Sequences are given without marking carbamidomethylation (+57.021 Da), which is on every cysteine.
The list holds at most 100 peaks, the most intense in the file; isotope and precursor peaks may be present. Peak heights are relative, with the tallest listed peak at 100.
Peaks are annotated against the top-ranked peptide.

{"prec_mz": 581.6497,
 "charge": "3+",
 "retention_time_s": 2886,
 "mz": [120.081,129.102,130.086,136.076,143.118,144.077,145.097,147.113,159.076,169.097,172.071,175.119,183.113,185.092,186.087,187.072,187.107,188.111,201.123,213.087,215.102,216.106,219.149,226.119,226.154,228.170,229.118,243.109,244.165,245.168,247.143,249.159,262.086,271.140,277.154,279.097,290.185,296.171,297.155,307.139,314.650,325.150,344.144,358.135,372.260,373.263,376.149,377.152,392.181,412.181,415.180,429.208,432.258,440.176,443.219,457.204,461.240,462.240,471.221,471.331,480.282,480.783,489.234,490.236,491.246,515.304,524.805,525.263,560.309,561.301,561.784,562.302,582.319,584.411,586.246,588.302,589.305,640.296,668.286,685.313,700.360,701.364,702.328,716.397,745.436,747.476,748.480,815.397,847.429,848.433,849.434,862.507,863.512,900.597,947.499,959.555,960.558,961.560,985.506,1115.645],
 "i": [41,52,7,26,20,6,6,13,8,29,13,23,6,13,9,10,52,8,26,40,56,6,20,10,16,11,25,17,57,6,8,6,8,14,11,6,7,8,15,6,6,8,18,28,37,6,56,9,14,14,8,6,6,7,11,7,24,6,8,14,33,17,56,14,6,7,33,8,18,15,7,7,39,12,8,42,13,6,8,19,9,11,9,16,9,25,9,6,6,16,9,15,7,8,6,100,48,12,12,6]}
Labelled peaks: 147.11 is y1 +K, 244.17 is y2 +P, 372.26 is y3 +K, 471.33 is y4 +V, 584.41 is y5 +L, 747.48 is y6 +Y, 862.51 is y7 +D, 959.56 is y8 +P, 480.28 is y8 2+, 1115.65 is y10 +GV, 215.10 is b2 +VD, 685.31 is b7, 129.10 is y1-H2O, 130.09 is y1-NH3, 226.15 is y2-H2O, 668.29 is b7-NH3, 187.11 is a2, 243.11 is internal ANG, 271.14 is internal NGV, 344.14 is internal DLD, 358.14 is internal DANG, 376.15 is internal PDY, 392.18 is internal DYL, 415.18 is internal DLDA, 489.23 is internal PDYL, 491.25 is internal DYLV, 588.30 is internal PDYLV, 716.40 is internal PDYLVK, 136.08 is Y immonium, 188.11 is a2 M+1, 216.11 is b2 M+1, 245.17 is y2 M+1, 373.26 is y3 M+1, 377.15 is internal PDY M+1, 480.78 is y8 2+ M+1, 490.24 is internal PDYL M+1, 589.31 is internal PDYLV M+1, 748.48 is y6 M+1, 863.51 is y7 M+1, 960.56 is y8 M+1, 961.56 is y8 M+2
Best hit: VDLDANGVPDYLVKPK (almost certain, 99%)
Mods: none
Chemical formula: C79H127N19O25
Monoisotopic mass: 1741.9251 Da
Precursor mass error: +1.3 ppm
Cleavages seen: 11 of 15
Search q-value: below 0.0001
From protein: EF-hand domain-containing protein (PHATRDRAFT_31322, B7GEH1)
Precursor neutral mass: 1741.927 Da

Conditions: Sample: Phaeodactylum tricornutum. Cleaved with trypsin. What were the spectra measured on? Q Exactive Plus.